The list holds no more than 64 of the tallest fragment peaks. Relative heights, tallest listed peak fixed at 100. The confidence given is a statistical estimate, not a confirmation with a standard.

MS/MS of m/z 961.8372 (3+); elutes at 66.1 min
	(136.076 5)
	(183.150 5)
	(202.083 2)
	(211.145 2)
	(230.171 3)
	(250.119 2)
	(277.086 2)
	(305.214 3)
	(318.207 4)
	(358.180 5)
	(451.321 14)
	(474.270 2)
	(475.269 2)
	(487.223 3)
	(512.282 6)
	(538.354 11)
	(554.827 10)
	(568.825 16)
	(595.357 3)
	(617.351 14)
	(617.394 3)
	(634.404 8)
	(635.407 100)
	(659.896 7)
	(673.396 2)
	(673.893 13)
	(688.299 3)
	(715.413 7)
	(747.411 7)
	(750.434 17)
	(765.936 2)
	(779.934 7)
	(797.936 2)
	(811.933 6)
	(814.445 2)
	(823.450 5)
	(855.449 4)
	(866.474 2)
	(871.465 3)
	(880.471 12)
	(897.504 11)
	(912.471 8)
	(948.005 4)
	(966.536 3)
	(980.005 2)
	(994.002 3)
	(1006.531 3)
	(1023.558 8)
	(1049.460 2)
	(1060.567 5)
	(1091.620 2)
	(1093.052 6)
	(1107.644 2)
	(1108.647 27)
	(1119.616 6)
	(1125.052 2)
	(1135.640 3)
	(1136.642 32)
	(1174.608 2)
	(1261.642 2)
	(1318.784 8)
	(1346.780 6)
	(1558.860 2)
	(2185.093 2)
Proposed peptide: [TMTpro]-YREVNGLPIM[Oxidation]ESNYFDPSK[TMTpro]
Reliability: 99%
Also possible: nothing close
Chemical formula: C117[13C]14H201N27[15N]4O39S
Precursor mass error: +4.4 ppm
Bond coverage: 14 of 18
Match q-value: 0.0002
Taxon: Mus musculus
Neutral mass: 2882.490 Da
Order taken from the database: Y1-N5
Ions assigned: 451.321: y1 | 538.354: y2 | 635.407: y3 | 318.207: y3++ | 750.434: y4 | 897.504: y5 | 1060.567: y6 | 1174.608: y7 | 1261.642: y8 | 966.536: b5 | 1023.558: b6 | 512.282: b6++ | 1136.642: b7 | 568.825: b7++ | 617.351: b8++ | 1346.780: b9 | 673.893: b9++ | 747.411: b10++ | 811.933: b11++ | 855.449: b12++ | 912.471: b13++ | 994.002: b14++ | 1125.052: b16++ | 617.394: y3-H2O | 880.471: y5-NH3 | 1006.531: b6-NH3 | 1119.616: b7-NH3 | 1558.860: b11-CH4SO | 2185.093: b16-CH4SO | 1108.647: a7 | 1318.784: a9 | 183.150: int(LP-CO) | 202.083: int(SN) | 211.145: int(LP) | 277.086: int(M[Oxidation]E) | 358.180: int(PIM[Oxidation]) | 487.223: int(PIM[Oxidation]E) | 688.299: int(PIM[Oxidation]ESN) | 136.076: Imm-Y | 305.214: intact tag

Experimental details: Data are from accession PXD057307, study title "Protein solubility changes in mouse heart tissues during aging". Sample organism: Mus musculus. Experimental condition: material: heart tissue; fraction: 40. Proteins were cut into peptides with trypsin. How were the spectra acquired? On Q Exactive HF, using HCD.